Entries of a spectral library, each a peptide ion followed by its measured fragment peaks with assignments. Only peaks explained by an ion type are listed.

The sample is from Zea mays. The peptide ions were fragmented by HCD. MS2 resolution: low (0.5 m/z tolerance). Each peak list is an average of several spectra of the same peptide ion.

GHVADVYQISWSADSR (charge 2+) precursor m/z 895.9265
195.13 1000 [b2] | 262.19 557 [y2] | 294.13 513 [b3] | 1212.61 412 [y10] | 1497.77 336 [y13] |
579.40 295 [b6] | 480.33 255 [b5] | 167.17 248 [a2] | 808.44 246 [y7] | 1498.83 185 [y13 isotope] |
1213.71 184 [y10 isotope] | 1597.85 179 [y14 isotope] | 1426.94 178 [y12] | 1049.67 166 [y9] | 1596.88 163 [y14] |
462.36 158 [b5-H2O] | 175.20 156 [y1] | 742.44 154 [b7] | 177.09 154 [b2-H2O] | 809.46 149 [y7 isotope] |
1311.77 135 [y11] | 365.32 130 [b4] | 1050.69 130 [y9 isotope] | 136.04 126 [imm Y]
Confidence: 0.99

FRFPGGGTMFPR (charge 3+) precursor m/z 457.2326
419.28 1000 [y3] | 550.33 780 [y4] | 272.16 703 [y2] | 175.10 516 [y1] | 451.26 484 [b3] |
719.42 480 [b7] | 287.20 371 [b2-NH3] | 304.21 331 [b2] | 255.14 262 [y2-NH3] | 605.40 249 [b5] |
662.37 213 [b6] | 420.27 182 [y3 isotope] | 551.29 176 [y4 isotope] | 120.19 168 [imm F] | 804.44 168 [y8-H2O] |
820.49 161 [b8] | 747.40 157 [y7-H2O] | 634.38 149 [y5-NH3] | 423.32 124 [a3] | 651.35 122 [y5] |
765.50 119 [y7] | 577.37 108 [a5] | 331.94 102 [b6++] | 452.26 100 [b3 isotope] | 822.50 96 [y8] |
603.00 96 [y11-H2O++]
Confidence: 0.99